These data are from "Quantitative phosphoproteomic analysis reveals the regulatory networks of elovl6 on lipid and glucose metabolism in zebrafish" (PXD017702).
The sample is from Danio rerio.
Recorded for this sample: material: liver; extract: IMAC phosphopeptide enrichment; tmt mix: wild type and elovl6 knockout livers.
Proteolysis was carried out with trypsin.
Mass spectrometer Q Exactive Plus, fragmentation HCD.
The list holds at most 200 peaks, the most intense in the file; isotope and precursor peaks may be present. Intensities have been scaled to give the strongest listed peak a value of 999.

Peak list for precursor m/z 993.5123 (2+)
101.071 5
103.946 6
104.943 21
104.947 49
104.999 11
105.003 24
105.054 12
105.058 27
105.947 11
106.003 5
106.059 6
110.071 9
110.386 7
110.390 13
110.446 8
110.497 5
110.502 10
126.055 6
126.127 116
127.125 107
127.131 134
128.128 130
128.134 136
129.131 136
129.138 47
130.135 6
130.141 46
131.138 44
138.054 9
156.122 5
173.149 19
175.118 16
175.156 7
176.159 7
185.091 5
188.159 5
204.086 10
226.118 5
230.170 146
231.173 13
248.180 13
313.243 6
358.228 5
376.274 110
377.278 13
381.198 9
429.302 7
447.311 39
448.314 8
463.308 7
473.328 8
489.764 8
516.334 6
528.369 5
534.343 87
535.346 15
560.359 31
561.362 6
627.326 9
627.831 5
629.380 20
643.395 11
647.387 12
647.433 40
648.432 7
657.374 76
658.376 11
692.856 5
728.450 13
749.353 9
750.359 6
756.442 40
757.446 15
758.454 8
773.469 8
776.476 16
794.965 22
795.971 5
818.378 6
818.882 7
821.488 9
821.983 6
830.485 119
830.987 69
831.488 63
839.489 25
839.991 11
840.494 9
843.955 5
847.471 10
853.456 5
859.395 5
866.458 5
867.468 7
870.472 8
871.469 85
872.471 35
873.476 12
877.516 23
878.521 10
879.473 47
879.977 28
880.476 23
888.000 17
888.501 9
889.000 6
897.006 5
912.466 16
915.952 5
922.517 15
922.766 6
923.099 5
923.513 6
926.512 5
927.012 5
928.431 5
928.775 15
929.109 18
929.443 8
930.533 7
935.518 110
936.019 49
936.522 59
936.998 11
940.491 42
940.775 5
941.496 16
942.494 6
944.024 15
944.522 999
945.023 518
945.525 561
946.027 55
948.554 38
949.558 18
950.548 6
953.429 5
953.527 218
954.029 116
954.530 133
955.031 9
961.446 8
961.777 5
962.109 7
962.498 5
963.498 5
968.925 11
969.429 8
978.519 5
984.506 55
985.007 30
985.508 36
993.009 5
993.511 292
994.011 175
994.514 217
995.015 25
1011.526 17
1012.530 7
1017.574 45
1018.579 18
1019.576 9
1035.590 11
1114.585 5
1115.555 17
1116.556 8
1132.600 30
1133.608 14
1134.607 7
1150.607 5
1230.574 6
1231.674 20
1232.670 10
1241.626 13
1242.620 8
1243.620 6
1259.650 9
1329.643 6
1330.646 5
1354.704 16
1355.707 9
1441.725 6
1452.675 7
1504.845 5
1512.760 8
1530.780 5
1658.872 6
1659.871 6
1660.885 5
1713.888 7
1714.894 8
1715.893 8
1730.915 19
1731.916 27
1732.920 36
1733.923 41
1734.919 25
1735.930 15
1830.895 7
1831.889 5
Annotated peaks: 376.274 = y1, 447.311 = y2, 534.343 = y3, 647.433 = y4, 776.476 = y5, 877.516 = y6, 948.554 = y7, 1115.555 = y8, 1230.574 = y9, 1329.643 = y10, 843.955 = y11^2, 879.473 = y12^2, 657.374 = b4, 756.442 = b5, 871.469 = b6, 1452.675 = b11, 429.302 = y2-18, 516.334 = y3-18, 1017.574 = y8-98, 1132.600 = y9-98, 1231.674 = y10-98, 794.965 = y11-98^2, 830.485 = y12-98^2, 870.472 = y12-18^2, 888.000 = y13-98^2, 853.456 = b6-18, 940.491 = b7-98, 1011.526 = b8-98, 1241.626 = b10-98, 1354.704 = b11-98, 1441.725 = b12-98, 1512.760 = b13-98, 629.380 = a4, 728.450 = a5, 944.522 = precursor-98^2, 984.506 = precursor-18^2, 993.511 = precursor^2, 528.369 = AK[+229.1629]V internal, 643.395 = DAK[+229.1629]V internal, 230.170 = cleaved tag, 126.127 = reporter ion, 127.125 = reporter ion, 127.131 = reporter ion, 128.128 = reporter ion, 128.134 = reporter ion, 129.131 = reporter ion, 129.138 = reporter ion, 130.135 = reporter ion, 130.141 = reporter ion, 131.138 = reporter ion, 231.173 = cleaved tag iso1, 377.278 = y1 iso1, 448.314 = y2 iso1, 535.346 = y3 iso1, 648.432 = y4 iso1, 658.376 = b4 iso1, 757.446 = b5 iso1, 758.454 = b5 iso2, 830.987 = y12-98^2 iso1, 831.488 = y12-98^2 iso2, 872.471 = b6 iso1, 873.476 = b6 iso2, 878.521 = y6 iso1, 879.977 = y12^2 iso1, 880.476 = y12^2 iso2, 888.501 = y13-98^2 iso1, 889.000 = y13-98^2 iso2, 941.496 = b7-98 iso1, 942.494 = b7-98 iso2, 945.023 = precursor-98^2 iso1, 945.525 = precursor-98^2 iso2, 946.027 = precursor-98^2 iso3, 949.558 = y7 iso1, 985.007 = precursor-18^2 iso1, 985.508 = precursor-18^2 iso2, 994.011 = precursor^2 iso1, 994.514 = precursor^2 iso2, 995.015 = precursor^2 iso3, 1012.530 = b8-98 iso1, 1018.579 = y8-98 iso1, 1019.576 = y8-98 iso2, 1116.556 = y8 iso1, 1133.608 = y9-98 iso1, 1134.607 = y9-98 iso2, 1232.670 = y10-98 iso1, 1242.620 = b10-98 iso1, 1243.620 = b10-98 iso2, 1330.646 = y10 iso1, 1355.707 = b11-98 iso1
Top hit: [+42.0106]-ADAK[+229.1629]VDS[+79.9663]ATEISAK[+229.1629] (prob. 99%)
Modified residues: acetylation on the N-terminus, a TMT 6/10/11-plex tag on K4, phosphorylation on S7 and a TMT 6/10/11-plex tag on K14 | Chemical formula: C76[13C]8H143N18[15N]2O32P | Monoisotopic mass: 1985.0124 Da | Share of listed intensity explained: 76% | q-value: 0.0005 | Source protein: Prothymosin alpha-B (ptmab, A5PLC8) | Taxon: Danio rerio | Order taken from the database: A1-D2